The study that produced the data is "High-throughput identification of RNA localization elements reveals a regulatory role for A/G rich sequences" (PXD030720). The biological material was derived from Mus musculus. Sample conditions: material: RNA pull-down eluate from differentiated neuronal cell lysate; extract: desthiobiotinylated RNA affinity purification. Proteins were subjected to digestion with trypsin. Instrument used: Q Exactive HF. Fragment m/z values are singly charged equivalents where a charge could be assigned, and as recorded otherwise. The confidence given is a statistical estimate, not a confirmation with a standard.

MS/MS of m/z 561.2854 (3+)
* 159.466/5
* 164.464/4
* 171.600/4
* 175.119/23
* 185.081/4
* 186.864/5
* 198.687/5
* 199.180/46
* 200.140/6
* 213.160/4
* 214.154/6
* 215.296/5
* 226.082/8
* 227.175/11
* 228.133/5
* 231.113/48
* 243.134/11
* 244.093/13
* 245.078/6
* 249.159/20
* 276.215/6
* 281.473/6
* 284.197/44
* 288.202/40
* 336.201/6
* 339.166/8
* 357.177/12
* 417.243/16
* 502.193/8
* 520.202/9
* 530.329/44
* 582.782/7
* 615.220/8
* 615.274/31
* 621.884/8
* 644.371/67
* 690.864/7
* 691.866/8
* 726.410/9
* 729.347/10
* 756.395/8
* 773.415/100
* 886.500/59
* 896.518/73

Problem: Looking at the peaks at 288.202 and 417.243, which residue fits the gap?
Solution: Difference 129.041, in line with glutamate (E) (residue mass 129.043).

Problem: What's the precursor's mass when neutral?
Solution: With 1.00728 as the proton mass, (m/z − 1.00728) × 3 = 1680.834 Da.

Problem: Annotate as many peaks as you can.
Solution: 175.119 y(1); 288.202 y(2); 417.243 y(3); 530.329 y(4); 644.371 y(5); 773.415 y(6); 886.500 y(7); 520.202 b(4); 756.395 y(6)-NH3; 502.193 b(4)-H2O; 615.274 b(5)-H2O; 200.140 int. NL-CO; 226.082 int. EN-H2O; 228.133 int. NL; 243.134 int. IE; 244.093 int. EN; 339.166 int. ENL-H2O; 357.177 int. ENL

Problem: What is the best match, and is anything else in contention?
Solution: EFENLYIENLELR [very strong, 99%]

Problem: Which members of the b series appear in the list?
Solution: b4.